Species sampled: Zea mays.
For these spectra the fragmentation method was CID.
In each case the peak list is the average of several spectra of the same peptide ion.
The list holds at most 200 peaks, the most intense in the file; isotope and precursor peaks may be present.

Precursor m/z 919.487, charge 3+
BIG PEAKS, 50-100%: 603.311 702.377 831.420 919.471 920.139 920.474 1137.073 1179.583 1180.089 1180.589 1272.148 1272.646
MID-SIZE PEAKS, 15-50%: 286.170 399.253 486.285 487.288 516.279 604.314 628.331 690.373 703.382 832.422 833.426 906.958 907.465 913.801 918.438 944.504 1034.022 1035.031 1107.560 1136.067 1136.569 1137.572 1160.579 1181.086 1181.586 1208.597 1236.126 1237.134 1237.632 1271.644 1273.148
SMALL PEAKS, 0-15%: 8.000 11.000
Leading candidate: TLALSGFSDIHIIDLDTIEVSNLNR
Certainty: 99%
Formula: C121H198N32O41 | Calculated mass: 2755.4392 Da | Cleavages seen: 13 of 24 | Residues whose order the peaks leave open: T1-L2, S8-I12, I13-L15, D16-T17, N22-R25
Peak labels: 516.279 -> y4; 603.311 -> y5; 702.377 -> y6; 831.420 -> y7; 944.504 -> y8; 1160.579 -> y10; 1034.022 -> y18²⁺; 1107.560 -> y19²⁺; 1136.067 -> y20²⁺; 1179.583 -> y21²⁺; 1236.126 -> y22²⁺; 1271.644 -> y23²⁺; 286.170 -> b3; 399.253 -> b4; 486.285 -> b5; 690.373 -> b7; 628.331 -> b12²⁺; 906.958 -> b17²⁺; 913.801 -> prec-NH3³⁺; 919.471 -> prec³⁺; 487.288 -> b5 M+1; 604.314 -> y5 M+1; 703.382 -> y6 M+1; 832.422 -> y7 M+1; 833.426 -> y7 M+2; 907.465 -> b17²⁺ M+1; 1136.569 -> y20²⁺ M+1; 1137.073 -> y20²⁺ M+2; 1137.572 -> y20²⁺ M+3; 1180.089 -> y21²⁺ M+1; 1180.589 -> y21²⁺ M+2; 1181.086 -> y21²⁺ M+3; 1272.148 -> y23²⁺ M+1; 1272.646 -> y23²⁺ M+2; 1273.148 -> y23²⁺ M+3